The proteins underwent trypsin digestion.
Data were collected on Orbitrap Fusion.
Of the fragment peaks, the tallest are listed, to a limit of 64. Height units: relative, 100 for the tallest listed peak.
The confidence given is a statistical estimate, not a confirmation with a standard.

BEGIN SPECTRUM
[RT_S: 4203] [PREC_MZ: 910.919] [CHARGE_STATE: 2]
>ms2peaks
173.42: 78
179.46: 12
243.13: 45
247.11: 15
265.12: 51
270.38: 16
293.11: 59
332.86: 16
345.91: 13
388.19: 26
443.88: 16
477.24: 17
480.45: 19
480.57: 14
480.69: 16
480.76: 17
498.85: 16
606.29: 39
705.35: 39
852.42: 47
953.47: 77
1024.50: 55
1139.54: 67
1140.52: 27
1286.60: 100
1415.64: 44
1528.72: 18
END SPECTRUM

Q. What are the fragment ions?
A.
- 243.13: internal LE
- 265.12: a2
- 293.11: b2
- 388.19: b3-H2O
- 477.24: y4
- 606.29: y5
- 705.35: y6
- 852.42: y7
- 953.47: y8
- 1024.50: y9
- 1139.54: y10
- 1286.60: y11
- 1415.64: y12
- 1528.72: y13

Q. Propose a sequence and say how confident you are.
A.
  EYLEFDATFVESNTR (confidence 99%)